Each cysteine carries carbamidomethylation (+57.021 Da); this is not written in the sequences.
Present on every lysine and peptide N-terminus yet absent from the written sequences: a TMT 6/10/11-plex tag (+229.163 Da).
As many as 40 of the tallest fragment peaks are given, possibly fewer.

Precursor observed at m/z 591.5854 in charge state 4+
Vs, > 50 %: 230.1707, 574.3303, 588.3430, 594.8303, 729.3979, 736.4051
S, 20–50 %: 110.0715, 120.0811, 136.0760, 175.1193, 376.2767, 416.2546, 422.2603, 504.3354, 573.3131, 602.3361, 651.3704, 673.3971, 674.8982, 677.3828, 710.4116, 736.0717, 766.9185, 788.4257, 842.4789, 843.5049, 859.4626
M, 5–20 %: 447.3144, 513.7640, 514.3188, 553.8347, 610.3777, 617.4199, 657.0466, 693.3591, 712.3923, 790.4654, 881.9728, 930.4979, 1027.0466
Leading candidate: EKDLEDLFYKYGR
Estimated probability: 0.90
Alternative assignments: none
Theoretical neutral mass: 2362.3141 Da
Precursor mass error: -0.7 ppm
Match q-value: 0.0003
Source protein: Serine/arginine-rich splicing factor 9 (SRSF9, Q13242)
Location: 27-39
Measured neutral mass: 2362.312 Da
Residues whose order the peaks leave open: E1-D3, L4-D6, F8-K10, Y11-G12
Interpreted peaks:
- 120.0811: imm F
- 136.0760: imm Y
- 175.1193: y1
- 230.1707: whole tag
- 416.2546: b3^2
- 588.3430: y7^2
- 594.8303: b6^2
- 651.3704: b7^2
- 657.0466: b10^3
- 766.9185: y10^2

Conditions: The sample analysed here came from Homo sapiens. Sample conditions: material: cultured cells. The peptides result from digestion with trypsin. Measured on Orbitrap Fusion Lumos (HCD).